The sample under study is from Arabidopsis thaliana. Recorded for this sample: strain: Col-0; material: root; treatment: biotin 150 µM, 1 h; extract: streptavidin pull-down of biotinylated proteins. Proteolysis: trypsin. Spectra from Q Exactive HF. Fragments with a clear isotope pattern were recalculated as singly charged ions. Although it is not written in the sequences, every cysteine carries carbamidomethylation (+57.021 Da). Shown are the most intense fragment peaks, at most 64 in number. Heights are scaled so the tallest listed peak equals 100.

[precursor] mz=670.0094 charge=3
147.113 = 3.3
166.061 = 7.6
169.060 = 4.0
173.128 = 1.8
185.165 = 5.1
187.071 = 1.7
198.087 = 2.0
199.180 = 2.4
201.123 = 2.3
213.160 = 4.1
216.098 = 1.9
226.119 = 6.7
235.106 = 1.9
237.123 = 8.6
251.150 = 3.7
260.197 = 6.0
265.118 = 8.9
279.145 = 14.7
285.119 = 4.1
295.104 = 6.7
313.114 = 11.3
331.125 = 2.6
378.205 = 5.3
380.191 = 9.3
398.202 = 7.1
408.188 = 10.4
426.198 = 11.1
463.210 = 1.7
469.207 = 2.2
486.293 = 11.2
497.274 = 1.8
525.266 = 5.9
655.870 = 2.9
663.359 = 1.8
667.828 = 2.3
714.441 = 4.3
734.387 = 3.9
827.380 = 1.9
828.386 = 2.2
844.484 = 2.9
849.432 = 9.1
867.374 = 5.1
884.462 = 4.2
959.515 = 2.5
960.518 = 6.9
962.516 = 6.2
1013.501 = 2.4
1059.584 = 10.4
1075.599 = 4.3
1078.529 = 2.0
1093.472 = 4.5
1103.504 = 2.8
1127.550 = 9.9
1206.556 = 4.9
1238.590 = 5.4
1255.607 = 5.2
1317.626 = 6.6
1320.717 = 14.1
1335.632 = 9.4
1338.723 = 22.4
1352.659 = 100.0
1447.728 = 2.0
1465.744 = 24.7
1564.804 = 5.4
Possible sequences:
  EGGSIVLPQNEFNHPELK, very strong
Modifications: none | Formula: C89H138N24O29 | Calculated mass: 2007.0062 Da | Precursor error: +0.1 ppm | Explained intensity: 54% | Bonds covered: 12 of 17 | Order not shown by the fragments: E1-G2, G3-S4, F12-H14, P15-E16
Ion assignments:
y1	147.113
y2	260.197
y4	486.293
y7	884.462
y8	1013.501
y9	1127.550
y10	1255.607
y11	1352.659
y12	1465.744
y13	1564.804
b2	187.071
b4	331.125
y10-NH3	1238.590
y11-NH3	1335.632
y11-H2O++	667.828
y12-H2O	1447.728
b2-H2O	169.060
b4-H2O	313.114
b5-H2O	426.198
b6-H2O	525.266
a3	216.098
internal SI-CO	173.128
internal IV-CO	185.165
internal SI	201.123
internal IV	213.160
internal PQ	226.119
internal PQNE	469.207